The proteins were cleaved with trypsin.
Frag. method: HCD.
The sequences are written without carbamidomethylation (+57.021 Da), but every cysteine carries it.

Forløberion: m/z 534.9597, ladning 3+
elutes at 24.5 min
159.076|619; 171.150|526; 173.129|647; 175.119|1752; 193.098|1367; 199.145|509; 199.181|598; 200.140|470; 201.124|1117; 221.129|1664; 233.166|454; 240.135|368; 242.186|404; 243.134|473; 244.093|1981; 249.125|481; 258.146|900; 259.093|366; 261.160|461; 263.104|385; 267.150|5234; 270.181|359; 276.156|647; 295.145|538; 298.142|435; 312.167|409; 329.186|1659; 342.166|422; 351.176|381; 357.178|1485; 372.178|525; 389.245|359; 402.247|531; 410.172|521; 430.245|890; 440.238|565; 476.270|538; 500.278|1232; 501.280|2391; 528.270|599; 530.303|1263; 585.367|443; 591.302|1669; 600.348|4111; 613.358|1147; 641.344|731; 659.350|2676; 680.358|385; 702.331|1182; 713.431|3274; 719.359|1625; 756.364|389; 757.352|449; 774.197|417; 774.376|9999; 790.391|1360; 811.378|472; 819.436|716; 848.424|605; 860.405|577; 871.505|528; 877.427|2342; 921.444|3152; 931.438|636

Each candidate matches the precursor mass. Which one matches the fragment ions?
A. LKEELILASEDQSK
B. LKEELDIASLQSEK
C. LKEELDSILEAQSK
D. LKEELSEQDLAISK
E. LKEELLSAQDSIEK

E: LKEELLSAQDSIEK.

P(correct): 0.99
Identified fragments: 276.156 = y2 +EK; 389.245 = y3 +I; 476.270 = y4 +S; 591.302 = y5 +D; 719.359 = y6 +Q; 790.391 = y7 +A; 877.427 = y8 +S; 242.186 = b2 +LK; 500.278 = b4 +EE; 613.358 = b5 +L; 258.146 = y2-H2O; 702.331 = y6-NH3; 351.176 = y6-H2O++; 860.405 = y8-NH3; 585.367 = a5
Another precursor seems to contribute: GADIIVATPGR (2+), giving 175.119 = y1; 244.093 = b3; 357.178 = b4; 430.245 = y4; 501.280 = y5; 600.348 = y6; 713.431 = y7